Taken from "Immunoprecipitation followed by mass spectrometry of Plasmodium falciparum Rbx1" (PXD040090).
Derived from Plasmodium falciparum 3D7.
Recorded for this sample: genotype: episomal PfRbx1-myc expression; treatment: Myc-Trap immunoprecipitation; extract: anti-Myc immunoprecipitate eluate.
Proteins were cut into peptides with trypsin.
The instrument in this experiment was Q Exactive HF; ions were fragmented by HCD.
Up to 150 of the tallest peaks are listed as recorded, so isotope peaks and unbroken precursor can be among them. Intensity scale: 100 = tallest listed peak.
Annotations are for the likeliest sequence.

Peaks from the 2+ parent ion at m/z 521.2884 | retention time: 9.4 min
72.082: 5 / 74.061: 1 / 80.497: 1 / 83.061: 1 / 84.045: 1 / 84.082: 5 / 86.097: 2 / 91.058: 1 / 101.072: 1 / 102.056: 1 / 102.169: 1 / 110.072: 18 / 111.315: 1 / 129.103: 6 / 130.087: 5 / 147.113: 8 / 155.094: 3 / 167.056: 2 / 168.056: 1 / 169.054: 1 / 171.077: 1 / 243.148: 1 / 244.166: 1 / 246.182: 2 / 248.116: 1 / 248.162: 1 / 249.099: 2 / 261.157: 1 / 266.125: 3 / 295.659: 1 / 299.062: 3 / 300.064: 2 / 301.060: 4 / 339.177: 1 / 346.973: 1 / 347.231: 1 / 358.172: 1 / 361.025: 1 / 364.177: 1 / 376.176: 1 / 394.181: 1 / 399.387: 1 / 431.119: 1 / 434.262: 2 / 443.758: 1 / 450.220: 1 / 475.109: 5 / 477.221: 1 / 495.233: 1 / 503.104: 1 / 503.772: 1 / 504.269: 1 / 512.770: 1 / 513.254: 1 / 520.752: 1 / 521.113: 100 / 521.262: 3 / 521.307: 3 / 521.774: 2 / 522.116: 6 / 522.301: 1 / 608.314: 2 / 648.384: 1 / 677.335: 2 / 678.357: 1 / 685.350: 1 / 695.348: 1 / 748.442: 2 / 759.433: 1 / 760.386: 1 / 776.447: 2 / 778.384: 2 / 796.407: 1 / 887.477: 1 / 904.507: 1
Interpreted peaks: immonium V = 72.082 | immonium T = 74.061 | immonium Q-NH3 = 84.045 | immonium K-NH3 = 84.082 | immonium L/I = 86.097 | immonium Q = 101.072 | immonium H = 110.072 | y1-H2O = 129.103 | y1-NH3 = 130.087 | y1 = 147.113 | y2 = 246.182 | b4++ = 248.116 | b2-NH3 = 249.099 | b2 = 266.125 | b5-H2O++ = 295.659 | b6-H2O++ = 339.177 | y3 = 347.231 | int(QQT) = 358.172 | b3-H2O = 376.176 | b3 = 394.181 | y4 = 434.262 | y8-H2O++ = 443.758 | b4-H2O = 477.221 | b4 = 495.233 | precursor-NH3++ = 512.770 | b5 = 608.314 | y6 = 648.384 | b6-H2O = 677.335 | b6 = 695.348 | y7-NH3 = 759.433 | y7 = 776.447 | b7-H2O = 778.384 | b7 = 796.407 | y8-NH3 = 887.477 | y8 = 904.507
Match: HQQTLSTVK - 0.99
Elemental formula: C44H76N14O15; Theoretical neutral mass: 1040.5615 Da; Precursor error: +0.8 ppm; Explained intensity: 34%; Backbone bonds with an ion: 8 of 8; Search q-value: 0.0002; Protein match: Regulator of chromosome condensation, putative (PF3D7_0403100, Q8I1Z9); Location: 538-546; Neutral mass: 1040.562 Da